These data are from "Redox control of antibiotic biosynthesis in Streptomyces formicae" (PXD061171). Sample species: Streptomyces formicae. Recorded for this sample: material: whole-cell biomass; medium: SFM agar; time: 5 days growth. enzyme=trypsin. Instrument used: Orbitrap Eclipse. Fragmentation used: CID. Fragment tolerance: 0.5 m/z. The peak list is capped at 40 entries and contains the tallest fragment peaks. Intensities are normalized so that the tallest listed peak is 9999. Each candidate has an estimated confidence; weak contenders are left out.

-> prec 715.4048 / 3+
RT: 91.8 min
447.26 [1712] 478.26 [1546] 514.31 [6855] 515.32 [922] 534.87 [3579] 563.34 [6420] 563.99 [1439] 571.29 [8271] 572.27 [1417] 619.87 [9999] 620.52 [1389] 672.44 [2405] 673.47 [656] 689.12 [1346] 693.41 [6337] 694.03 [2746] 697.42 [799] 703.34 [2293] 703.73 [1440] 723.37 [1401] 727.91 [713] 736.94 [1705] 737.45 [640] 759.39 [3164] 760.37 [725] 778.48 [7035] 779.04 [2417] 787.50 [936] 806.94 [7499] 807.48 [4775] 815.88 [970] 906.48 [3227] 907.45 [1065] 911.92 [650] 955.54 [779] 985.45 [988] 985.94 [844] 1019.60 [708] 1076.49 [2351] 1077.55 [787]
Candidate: (tmtpro)-AAPSAGPVLGIFSTGPEIR
Confidence: 0.99
Mods: a TMTpro tag on the N-terminus
Chemical formula: C91[13C]7H159N23[15N]2O28
Precursor mass error: -1.7 ppm
Protein's organism: Streptomyces formicae
Order not shown by the fragments: A1-A2, P3-V8, F12-S13, P16-I18
Fragment matches: {"514.31": "y4", "571.29": "y5", "672.44": "y6", "906.48": "y8", "1019.60": "y9", "1076.49": "y10", "447.26": "b2", "955.54": "b8", "478.26": "b8 2+", "534.87": "b9 2+", "563.34": "b10 2+", "619.87": "b11 2+", "736.94": "b13 2+", "787.50": "b14 2+", "815.88": "b15 2+", "985.45": "b18 2+", "727.91": "b13-H2O 2+", "778.48": "b14-H2O 2+", "806.94": "b15-H2O 2+", "693.41": "y13 2+ or b12 2+", "759.39": "y7 or b6", "515.32": "y4 13C", "572.27": "y5 13C", "673.47": "y6 13C", "907.45": "y8 13C", "1077.55": "y10 13C"}